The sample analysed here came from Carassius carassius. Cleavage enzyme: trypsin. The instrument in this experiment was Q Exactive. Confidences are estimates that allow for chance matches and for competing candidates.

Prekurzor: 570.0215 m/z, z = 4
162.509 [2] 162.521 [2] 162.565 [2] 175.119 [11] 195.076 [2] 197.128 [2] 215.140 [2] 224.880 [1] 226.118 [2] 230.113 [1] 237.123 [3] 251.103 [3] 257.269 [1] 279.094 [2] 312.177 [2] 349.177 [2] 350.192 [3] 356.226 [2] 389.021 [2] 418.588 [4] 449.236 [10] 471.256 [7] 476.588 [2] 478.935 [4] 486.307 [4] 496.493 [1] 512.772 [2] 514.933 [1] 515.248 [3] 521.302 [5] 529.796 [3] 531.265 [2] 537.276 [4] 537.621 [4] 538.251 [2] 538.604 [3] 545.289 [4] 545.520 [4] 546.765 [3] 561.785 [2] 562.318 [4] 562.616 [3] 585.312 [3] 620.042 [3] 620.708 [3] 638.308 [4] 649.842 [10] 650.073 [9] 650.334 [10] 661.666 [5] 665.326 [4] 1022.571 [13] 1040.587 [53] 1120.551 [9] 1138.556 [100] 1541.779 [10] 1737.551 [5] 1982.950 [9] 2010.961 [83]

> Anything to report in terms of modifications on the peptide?
Yes: phosphorylation on S3.

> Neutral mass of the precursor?
2276.057 Da, from (m/z − 1.00728) × 4.

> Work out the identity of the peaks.
- 175.119: y1 +R
- 312.177: y2 +H
- 449.236: y3 +H
- 562.318: y4 +L
- 350.192: y5(2+) +H
- 471.256: y7(2+) +LE
- 585.312: y9(2+) +ID
- 1541.779: y12 +DKE
- 197.128: b2 +VP
- 545.289: y4-NH3
- 1982.950: y16-H3PO4
- 638.308: b6-H3PO4

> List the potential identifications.
VPS[Phospho]KEDDKEIDLEHLHHR
Est. probability: 0.99

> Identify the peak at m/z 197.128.
Identity of m/z 197.128: b2 - the first 2 residues (VP), charge 1+.

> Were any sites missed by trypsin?
2 left uncut: after K4 and K8.

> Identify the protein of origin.
Glutamate receptor (grid2, A0A6P6PYN0, Carassius auratus), residues 863 to 880 (shared; other genes: 1).

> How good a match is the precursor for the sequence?
By calculation the m/z is 570.0219, which means an error of -0.8 ppm.